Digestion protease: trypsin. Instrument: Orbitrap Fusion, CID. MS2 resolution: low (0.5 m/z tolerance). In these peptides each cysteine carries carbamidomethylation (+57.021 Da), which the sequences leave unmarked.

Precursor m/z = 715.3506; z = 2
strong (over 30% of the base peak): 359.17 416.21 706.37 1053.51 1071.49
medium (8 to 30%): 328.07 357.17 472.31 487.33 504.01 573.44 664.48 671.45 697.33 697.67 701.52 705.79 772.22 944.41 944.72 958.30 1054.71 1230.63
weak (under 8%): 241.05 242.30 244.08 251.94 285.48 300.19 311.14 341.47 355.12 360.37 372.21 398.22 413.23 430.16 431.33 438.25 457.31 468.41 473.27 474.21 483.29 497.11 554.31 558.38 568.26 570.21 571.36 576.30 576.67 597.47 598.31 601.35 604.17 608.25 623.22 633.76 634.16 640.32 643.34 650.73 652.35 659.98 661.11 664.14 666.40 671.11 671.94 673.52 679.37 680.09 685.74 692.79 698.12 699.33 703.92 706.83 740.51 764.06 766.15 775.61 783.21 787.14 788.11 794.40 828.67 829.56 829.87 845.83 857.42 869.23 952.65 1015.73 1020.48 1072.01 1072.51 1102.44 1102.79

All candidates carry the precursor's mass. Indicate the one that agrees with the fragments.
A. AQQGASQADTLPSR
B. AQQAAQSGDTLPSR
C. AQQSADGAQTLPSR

It is C, AQQSADGAQTLPSR. Matched b and y ion counts: 12 for A, 12 for B and 16 for C.

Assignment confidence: 99%
Peak annotations: y3 at 359.17 | y4 at 472.31 | y5 at 573.44 | y6 at 701.52 | y7 at 772.22 | y9 at 944.72 | y12 at 1230.63 | b3 at 328.07 | b6 at 601.35 | b9 at 857.42 | b10 at 958.30 | b11 at 1071.49 | b3-NH3 at 311.14 | b4-NH3 at 398.22 | b7-H2O at 640.32 | b11-H2O at 1053.51 | a3 at 300.19 | prec-H2O 2+ at 706.37 | y3 isotope at 360.37 | y4 isotope at 473.27